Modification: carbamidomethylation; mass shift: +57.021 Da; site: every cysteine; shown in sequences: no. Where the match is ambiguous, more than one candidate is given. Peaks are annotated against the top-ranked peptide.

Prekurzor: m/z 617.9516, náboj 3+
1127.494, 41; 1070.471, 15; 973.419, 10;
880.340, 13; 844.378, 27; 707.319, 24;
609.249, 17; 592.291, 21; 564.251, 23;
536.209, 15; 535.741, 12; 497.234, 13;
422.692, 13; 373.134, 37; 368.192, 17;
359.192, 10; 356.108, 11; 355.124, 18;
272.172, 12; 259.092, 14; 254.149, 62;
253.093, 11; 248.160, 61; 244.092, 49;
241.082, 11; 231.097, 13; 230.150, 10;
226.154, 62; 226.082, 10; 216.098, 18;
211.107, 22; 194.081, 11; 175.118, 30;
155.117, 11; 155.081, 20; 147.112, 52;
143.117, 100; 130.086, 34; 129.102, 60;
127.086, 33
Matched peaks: 254.149 is b2, 226.154 is a2, 248.160 is y2, 129.102 is y1-H2O, 147.112 is y1, 244.092 is int. NE, 1127.494 is y10, 373.134 is int. NEE, 130.086 is y1-NH3, 127.086 is int. GP-CO, 844.378 is y7, 707.319 is y6, 564.251 is y10++, 592.291 is y5, 155.081 is int. GP, 216.098 is int. SQ, 355.124 is int. NEE-H2O, 609.249 is b5-NH3, 368.192 is b3, 1070.471 is y9, 259.092 is int. EE, 497.234 is b4, 231.097 is int. ET, 422.692 is y7++, 535.741 is y9++, 253.093 is int. HD, 241.082 is int. EE-H2O, 973.419 is y8, 230.150 is y2-H2O, 359.192 is y3-H2O, 226.082 is int. NE-H2O
Best candidate: (+26)-VQNEEVGPEHDSQETK (very likely, 90%)
Mods: an acetaldehyde adduct on the N-terminus | Calculated monoisotopic mass: 1850.8282 Da | Share of listed intensity explained: 78% | Protein: CapZ-interacting protein (RCSD1, Q6JBY9) | Species: Homo sapiens

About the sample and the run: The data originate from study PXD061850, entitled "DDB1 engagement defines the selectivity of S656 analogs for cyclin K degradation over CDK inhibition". Derived from Homo sapiens. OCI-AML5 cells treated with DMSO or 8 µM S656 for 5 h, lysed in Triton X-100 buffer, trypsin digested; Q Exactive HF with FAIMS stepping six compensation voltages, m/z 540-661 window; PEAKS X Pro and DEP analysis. Sample conditions: strain: OCI-AML5; material: cells. Protease: trypsin. Acquired on Q Exactive HF with HCD.